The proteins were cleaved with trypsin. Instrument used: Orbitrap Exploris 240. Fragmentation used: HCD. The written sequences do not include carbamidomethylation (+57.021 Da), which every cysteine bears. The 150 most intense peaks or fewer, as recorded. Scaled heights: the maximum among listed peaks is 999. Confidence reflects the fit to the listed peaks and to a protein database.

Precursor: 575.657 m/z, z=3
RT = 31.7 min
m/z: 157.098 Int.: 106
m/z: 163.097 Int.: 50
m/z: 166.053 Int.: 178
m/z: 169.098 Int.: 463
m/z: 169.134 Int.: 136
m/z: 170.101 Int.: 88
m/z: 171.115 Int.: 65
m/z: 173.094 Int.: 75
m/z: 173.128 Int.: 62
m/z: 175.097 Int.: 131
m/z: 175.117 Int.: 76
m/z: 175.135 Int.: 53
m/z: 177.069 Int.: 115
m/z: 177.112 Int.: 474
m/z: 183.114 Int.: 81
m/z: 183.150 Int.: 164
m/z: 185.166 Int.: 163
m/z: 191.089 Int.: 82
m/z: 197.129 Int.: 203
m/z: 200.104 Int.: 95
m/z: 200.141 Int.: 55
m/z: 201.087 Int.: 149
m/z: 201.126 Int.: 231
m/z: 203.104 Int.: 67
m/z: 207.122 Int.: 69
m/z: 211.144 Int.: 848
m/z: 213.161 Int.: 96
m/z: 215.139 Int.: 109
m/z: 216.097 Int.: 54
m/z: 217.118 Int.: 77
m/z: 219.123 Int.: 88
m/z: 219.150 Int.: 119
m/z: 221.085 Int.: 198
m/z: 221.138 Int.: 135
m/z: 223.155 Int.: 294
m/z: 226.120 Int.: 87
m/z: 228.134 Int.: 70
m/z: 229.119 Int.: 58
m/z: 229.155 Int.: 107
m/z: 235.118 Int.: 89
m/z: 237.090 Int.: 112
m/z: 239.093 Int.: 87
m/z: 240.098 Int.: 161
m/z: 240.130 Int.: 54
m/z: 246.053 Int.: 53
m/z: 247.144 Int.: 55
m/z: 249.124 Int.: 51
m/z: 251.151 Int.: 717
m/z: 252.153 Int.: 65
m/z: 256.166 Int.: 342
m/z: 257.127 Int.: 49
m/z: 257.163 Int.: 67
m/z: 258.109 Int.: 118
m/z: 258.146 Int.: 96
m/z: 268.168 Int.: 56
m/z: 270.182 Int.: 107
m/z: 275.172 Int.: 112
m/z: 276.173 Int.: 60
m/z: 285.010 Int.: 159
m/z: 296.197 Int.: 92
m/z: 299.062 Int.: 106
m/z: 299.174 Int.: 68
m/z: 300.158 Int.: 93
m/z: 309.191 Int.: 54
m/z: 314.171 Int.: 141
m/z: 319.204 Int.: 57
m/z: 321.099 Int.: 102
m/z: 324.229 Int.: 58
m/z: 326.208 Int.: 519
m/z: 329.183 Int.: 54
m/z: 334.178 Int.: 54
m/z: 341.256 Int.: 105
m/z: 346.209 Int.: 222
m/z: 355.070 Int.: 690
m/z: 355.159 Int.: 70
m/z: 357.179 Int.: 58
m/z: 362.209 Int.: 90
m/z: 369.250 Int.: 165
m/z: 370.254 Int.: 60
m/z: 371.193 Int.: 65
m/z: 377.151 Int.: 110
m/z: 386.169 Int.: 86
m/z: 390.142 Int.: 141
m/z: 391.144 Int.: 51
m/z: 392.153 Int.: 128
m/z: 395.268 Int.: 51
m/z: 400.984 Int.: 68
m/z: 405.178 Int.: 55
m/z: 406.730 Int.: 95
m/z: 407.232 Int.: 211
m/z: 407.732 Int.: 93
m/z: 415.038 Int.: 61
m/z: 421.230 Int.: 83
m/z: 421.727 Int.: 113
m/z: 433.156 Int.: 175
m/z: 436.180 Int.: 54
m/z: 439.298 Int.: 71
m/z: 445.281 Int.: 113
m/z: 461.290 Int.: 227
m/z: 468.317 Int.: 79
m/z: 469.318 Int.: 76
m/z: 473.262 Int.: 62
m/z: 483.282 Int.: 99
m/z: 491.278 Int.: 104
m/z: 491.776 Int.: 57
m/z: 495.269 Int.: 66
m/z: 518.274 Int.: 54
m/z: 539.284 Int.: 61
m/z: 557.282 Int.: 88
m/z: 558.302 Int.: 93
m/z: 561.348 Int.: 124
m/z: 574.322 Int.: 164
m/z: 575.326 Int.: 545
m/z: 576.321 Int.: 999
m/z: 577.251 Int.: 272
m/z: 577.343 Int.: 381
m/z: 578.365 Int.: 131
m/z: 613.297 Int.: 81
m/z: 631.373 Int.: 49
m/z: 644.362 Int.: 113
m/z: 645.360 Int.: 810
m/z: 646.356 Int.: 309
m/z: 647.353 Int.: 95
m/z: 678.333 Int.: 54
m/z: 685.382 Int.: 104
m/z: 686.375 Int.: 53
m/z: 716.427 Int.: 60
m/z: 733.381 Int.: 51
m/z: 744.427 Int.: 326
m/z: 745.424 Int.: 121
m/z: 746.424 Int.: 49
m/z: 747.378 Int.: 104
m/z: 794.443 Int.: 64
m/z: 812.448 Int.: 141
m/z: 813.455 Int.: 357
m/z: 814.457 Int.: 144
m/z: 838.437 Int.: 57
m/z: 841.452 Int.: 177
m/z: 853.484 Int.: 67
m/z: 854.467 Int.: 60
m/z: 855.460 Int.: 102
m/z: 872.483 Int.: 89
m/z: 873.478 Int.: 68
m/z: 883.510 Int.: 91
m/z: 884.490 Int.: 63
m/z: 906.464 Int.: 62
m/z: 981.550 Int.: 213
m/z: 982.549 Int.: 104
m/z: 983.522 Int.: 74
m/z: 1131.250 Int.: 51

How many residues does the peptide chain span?
The peptide has 17 residues.

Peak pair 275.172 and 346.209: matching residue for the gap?
Here the gap is 71.037, a match for alanine (A) with its residue mass of 71.037.

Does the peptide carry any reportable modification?
No reportable modification.

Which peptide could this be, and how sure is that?
VGVIVGAEQQVAEVAQK (secure, 99%)

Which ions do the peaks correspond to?
275.172 = y2, 346.209 = y3, 445.281 = y4, 645.360 = y6, 744.427 = y7, 872.483 = y8, 813.455 = y16++, 157.098 = b2, 256.166 = b3, 369.250 = b4, 468.317 = b5, 853.484 = b9, 981.550 = b10, 257.163 = y2-H2O, 258.146 = y2-NH3, 329.183 = y3-NH3, 557.282 = y5-NH3, 314.171 = y6-H2O++, 854.467 = y8-H2O, 855.460 = y8-NH3, 983.522 = y9-NH3, 578.365 = b7-H2O, 341.256 = a4, 228.134 = int. VGA, 240.098 = int. GAE-H2O, 258.109 = int. GAE, 270.182 = int. GVI, 299.174 = int. QVA, 300.158 = int. VAE, 357.179 = int. VGAE, 371.193 = int. AEVA, 386.169 = int. EQQ, 370.254 = b4 13C, 745.424 = y7 13C, 746.424 = y7 13C2, 982.549 = b10 13C

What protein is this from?
D-methionine-binding lipoprotein MetQ (metQ, Q8X8V9), residues 35 to 51.